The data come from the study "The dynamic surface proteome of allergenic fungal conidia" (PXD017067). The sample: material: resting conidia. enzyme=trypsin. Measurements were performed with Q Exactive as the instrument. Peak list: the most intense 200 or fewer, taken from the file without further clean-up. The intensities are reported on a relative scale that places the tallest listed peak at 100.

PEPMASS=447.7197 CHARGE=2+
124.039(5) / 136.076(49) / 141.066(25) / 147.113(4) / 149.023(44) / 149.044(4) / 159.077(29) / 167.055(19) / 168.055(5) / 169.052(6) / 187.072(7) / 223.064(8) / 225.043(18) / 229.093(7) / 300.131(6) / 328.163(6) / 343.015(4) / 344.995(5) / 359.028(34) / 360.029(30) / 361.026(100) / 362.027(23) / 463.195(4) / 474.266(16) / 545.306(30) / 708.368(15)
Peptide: GEYANNVK
How sure: 99%
Mods: none
Elemental formula: C38H59N11O14
Monoisotopic mass: 893.4243 Da
Intensity explained: 33%
Specificity: one end was not made by the enzyme
Order not fixed by the main ion series: G1-E2, N5-V7
Fragment ions:
- imm. Y, 136.076
- y1, 147.113
- a2, 159.077
- b2, 187.072
- internal ANN, 300.131
- internal NNV, 328.163
- internal YANN, 463.195
- y4, 474.266
- y5, 545.306
- y6, 708.368